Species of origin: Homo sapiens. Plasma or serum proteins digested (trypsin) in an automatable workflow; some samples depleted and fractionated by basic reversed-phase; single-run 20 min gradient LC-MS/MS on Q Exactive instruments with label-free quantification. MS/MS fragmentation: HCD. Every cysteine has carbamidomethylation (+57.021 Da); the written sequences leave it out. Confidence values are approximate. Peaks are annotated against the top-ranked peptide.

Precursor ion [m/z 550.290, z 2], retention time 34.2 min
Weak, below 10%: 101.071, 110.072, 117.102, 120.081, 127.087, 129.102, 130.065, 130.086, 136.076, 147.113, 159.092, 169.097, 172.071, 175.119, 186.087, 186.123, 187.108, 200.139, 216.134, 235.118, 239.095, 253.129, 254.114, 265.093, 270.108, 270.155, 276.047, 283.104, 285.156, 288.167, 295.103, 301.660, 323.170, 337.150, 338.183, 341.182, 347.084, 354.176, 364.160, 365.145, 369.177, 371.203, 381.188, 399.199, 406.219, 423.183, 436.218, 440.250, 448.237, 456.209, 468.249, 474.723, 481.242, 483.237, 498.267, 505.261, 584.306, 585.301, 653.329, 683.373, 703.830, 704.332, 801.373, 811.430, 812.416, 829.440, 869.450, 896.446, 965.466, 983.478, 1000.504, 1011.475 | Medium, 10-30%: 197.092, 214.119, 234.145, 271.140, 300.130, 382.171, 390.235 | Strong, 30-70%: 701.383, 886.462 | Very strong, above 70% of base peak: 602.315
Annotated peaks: 147.113 = y1 | 234.145 = y2 | 390.235 = y4 | 505.261 = y5 | 602.315 = y6 | 301.660 = y6²⁺ | 701.383 = y7 | 829.440 = y8 | 886.462 = y9 | 1000.504 = y10 | 214.119 = b2 | 271.140 = b3 | 399.199 = b4 | 498.267 = b5 | 129.102 = y1-H2O | 130.086 = y1-NH3 | 216.134 = y2-H2O | 584.306 = y6-H2O | 683.373 = y7-H2O | 811.430 = y8-H2O | 812.416 = y8-NH3 | 406.219 = y8-H2O²⁺ | 983.478 = y10-NH3 | 197.092 = b2-NH3 | 253.129 = b3-H2O | 254.114 = b3-NH3 | 381.188 = b4-H2O | 382.171 = b4-NH3 | 481.242 = b5-NH3 | 186.123 = a2 | 371.203 = a4 | 169.097 = internal-VS-H2O | 172.071 = internal-NG | 186.087 = internal-GQ | 187.108 = internal-VS | 270.108 = internal-PDG | 285.156 = internal-GQV | 300.130 = internal-NGQ | 369.177 = internal-VPDG | 456.209 = internal-PDGVS | 101.071 = immonium Q
Ranking: {"VNGQVPDGVSK": 0.99}
Chemical formula: C46H78N14O17; Calculated mass: 1098.5669 Da; Share of listed intensity explained: 76%; Backbone bonds with an ion: 9 of 10; Protein: Apolipoprotein B-100 (APOB, P04114); Species: Homo sapiens; Measured neutral mass: 1098.565 Da; Residues whose order the peaks leave open: G8-V9